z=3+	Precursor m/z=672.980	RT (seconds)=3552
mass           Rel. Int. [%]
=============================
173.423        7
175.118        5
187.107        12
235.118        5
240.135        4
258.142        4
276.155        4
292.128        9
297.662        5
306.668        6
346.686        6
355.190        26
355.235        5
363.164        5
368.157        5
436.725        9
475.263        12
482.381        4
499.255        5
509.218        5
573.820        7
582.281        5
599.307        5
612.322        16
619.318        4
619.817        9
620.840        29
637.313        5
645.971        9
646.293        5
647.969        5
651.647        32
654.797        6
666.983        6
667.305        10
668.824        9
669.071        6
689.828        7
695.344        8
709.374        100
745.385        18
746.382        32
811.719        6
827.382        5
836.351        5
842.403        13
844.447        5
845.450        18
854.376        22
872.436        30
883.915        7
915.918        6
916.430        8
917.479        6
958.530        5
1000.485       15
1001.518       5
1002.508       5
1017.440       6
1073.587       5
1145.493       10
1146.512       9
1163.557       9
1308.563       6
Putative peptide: K(+58.01)M(+15.99)GTFSQYQYPHTQAR
How sure: 75%
Observed mass: 2015.918 Da
Annotation: 175.118 (y1), 475.263 (y4), 612.322 (y5), 306.668 (y5++), 709.374 (y6), 355.190 (y6++), 872.436 (y7), 436.725 (y7++), 1000.485 (y8), 1163.557 (y9), 582.281 (y9++), 689.828 (y11++), 842.403 (y14++), 915.918 (y15++), 854.376 (b7), 1017.440 (b8), 509.218 (b8++), 1145.493 (b9), 1308.563 (b10), 297.662 (y5-H2O++), 1146.512 (y9-NH3), 637.313 (y10-H2O++), 883.915 (y15-CH4SO++), 836.351 (b7-H2O), 363.164 (a3), 651.647 (prec-CH4SO+++), 666.983 (prec-H2O+++), 667.305 (prec-NH3+++), 235.118 (PH internal), 292.128 (QY internal)

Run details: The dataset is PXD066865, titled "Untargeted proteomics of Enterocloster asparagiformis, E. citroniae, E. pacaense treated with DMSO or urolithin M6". Conditions of this sample: material: cell lysate; treatment: vehicle (DMSO); time: 4 h. The proteins had been digested by trypsin. The instrument in this experiment was Orbitrap Fusion.